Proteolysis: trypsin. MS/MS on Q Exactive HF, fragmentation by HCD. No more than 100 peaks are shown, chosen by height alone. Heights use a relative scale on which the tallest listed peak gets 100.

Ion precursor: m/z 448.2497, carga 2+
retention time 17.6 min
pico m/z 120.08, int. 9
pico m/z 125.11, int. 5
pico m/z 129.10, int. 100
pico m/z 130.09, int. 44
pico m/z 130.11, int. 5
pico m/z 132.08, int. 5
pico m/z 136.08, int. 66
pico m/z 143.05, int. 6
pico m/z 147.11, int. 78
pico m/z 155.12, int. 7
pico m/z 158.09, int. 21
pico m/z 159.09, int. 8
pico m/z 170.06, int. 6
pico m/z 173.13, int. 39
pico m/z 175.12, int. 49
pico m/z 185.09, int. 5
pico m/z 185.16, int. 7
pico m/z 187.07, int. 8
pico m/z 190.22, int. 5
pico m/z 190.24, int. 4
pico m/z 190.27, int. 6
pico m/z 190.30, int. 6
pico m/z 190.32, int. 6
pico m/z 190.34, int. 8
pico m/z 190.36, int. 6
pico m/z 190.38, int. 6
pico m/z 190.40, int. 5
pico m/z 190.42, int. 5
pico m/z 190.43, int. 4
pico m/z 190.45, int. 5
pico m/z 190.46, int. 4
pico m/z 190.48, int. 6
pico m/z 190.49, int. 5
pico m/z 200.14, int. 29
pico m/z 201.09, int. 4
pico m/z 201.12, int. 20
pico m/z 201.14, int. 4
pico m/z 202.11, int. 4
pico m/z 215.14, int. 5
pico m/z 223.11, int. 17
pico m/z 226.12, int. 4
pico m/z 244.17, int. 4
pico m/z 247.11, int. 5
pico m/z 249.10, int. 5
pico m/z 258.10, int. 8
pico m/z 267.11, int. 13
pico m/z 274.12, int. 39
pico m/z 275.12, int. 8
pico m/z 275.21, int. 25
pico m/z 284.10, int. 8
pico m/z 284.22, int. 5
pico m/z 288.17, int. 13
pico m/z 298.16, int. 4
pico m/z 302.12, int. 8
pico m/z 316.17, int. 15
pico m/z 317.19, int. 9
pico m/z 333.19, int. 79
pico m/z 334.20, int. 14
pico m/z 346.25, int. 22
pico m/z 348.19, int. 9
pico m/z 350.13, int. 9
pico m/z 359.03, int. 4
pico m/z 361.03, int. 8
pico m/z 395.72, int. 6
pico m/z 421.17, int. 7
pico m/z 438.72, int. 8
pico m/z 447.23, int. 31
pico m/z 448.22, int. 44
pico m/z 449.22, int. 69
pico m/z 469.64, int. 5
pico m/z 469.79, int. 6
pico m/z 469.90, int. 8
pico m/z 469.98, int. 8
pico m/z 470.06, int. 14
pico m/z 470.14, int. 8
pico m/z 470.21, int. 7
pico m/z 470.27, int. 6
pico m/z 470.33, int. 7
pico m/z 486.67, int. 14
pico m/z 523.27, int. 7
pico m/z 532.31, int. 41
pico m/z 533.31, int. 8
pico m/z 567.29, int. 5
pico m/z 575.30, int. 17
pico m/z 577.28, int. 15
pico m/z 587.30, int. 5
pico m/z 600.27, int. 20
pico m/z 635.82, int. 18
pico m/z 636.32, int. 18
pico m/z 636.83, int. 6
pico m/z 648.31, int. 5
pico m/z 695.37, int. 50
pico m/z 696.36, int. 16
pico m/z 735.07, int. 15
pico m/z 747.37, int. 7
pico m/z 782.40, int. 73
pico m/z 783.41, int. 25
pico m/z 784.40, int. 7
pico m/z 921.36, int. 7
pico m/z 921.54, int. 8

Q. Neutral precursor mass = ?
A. In daltons, 894.485, from (m/z − 1.00728) × 2.

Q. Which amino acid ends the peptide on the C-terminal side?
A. Lysine, i.e. K.

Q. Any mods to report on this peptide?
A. No.

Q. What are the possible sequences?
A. LSYGEAKK
Est. probability: 99%

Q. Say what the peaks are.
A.
| m/z | ion |
|---|---|
| 129.10 | y1-H2O |
| 130.09 | y1-NH3 |
| 130.11 | y1-H2O isotope |
| 136.08 | immonium Y |
| 147.11 | y1 |
| 173.13 | a2 |
| 201.12 | b2 |
| 275.21 | y2 |
| 346.25 | y3 |
| 348.19 | y6 2+ |
| 350.13 | int YGE |
| 421.17 | int YGEA |
| 532.31 | y5 |
| 533.31 | y5 isotope |
| 695.37 | y6 |
| 782.40 | y7 |
| 783.41 | y7 isotope |

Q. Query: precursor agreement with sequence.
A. The computed m/z is 448.2478; the error is therefore +4.2 ppm.

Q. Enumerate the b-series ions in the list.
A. b2.

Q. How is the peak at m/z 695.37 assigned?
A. It is y6 at m/z 695.37: the last 6 residues (YGEAKK), charge 1+.